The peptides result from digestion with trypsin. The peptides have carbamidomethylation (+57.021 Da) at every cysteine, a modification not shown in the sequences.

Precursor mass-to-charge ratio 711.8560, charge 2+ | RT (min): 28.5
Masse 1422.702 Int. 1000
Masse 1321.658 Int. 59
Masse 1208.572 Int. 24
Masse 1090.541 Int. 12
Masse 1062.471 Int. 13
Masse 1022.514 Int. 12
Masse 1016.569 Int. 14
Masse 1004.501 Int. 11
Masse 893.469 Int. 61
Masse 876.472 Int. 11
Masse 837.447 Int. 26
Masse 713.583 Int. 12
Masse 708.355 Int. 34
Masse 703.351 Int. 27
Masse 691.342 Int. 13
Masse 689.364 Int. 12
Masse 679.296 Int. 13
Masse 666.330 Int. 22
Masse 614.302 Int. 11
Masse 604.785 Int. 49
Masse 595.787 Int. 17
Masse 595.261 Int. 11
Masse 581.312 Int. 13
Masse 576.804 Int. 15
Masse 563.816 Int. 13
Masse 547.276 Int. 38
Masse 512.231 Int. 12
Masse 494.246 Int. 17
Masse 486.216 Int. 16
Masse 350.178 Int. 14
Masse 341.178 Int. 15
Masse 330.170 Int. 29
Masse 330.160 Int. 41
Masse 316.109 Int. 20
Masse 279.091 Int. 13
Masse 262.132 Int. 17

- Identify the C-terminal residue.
  Lysine (K)

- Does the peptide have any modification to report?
  No, none.

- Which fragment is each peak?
  595.261 (y5), 708.355 (y6 +I), 893.469 (y8 +GK), 1022.514 (y9 +E), 547.276 (y10++ +A), 1208.572 (y11 +D), 604.785 (y11++), 1321.658 (y12 +L), 330.170 (b3 +TLD), 1090.541 (b10), 1004.501 (y9-H2O), 595.787 (y11-H2O++), 512.231 (b5-H2O), 703.351 (prec-NH3++), 1422.702 (prec)

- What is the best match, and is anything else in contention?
  * TLDAEGKIDFADK	firm

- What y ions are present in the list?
  y5, y6, y8, y9, y10, y11 and y12.

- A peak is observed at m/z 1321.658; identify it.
  The signal at m/z 1321.658 corresponds to y12, namely the last 12 residues (LDAEGKIDFADK), charge 1+.

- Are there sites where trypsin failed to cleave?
  Missed sites: 1, after K7.

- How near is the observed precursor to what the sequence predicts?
  Calculation gives m/z 711.8592, hence an error of -4.5 ppm.